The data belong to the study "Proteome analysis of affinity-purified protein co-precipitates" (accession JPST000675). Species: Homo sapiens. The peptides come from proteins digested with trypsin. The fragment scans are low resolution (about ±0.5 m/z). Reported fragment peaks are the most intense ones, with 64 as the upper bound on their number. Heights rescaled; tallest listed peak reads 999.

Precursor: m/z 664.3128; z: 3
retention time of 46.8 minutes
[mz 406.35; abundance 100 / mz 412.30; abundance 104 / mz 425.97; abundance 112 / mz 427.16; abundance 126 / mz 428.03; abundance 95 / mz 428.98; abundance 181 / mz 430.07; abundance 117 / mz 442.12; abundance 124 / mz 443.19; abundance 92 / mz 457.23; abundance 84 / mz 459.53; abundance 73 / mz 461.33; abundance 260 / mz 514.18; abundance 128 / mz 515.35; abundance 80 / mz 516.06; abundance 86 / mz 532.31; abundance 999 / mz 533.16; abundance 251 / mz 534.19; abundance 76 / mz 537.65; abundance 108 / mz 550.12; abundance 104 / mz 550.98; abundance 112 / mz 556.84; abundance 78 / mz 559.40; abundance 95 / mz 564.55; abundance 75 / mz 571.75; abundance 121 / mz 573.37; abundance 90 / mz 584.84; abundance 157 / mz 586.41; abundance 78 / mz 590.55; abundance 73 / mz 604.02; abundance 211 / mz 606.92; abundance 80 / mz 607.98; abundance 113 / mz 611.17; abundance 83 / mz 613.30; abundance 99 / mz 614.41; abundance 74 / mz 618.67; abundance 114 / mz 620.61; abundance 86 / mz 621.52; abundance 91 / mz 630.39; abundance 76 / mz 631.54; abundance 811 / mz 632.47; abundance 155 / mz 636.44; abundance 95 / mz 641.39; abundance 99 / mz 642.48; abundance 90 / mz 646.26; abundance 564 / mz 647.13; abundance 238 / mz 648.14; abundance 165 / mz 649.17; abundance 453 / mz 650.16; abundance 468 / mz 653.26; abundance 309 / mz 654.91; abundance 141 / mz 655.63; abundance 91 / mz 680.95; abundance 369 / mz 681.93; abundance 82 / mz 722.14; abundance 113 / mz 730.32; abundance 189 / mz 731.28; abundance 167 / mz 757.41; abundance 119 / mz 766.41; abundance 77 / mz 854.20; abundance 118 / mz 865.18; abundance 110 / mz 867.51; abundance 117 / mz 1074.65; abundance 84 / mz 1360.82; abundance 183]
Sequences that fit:
1. GNIDGNVSC[Carbamidomethyl]SENLVANTAR [90%]
Calculated monoisotopic mass: 1989.9174 Da
Intensity explained: 33%
Backbone bonds with an ion: 7 of 18
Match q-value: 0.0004
From protein: PHD finger protein 3 (PHF3, Q92576)
Order not fixed by the main ion series: G1-I3, D4-G5, N6-S8, S10-L13, N16-R19
Assigned peaks: 457.23 is b5; 459.53 is b9++; 461.33 is y4; 532.31 is y5; 533.16 is y5 isotope; 631.54 is y6; 632.47 is y6 isotope; 680.95 is b13++; 730.32 is b14++; 757.41 is b8; 854.20 is y16++; 1074.65 is y10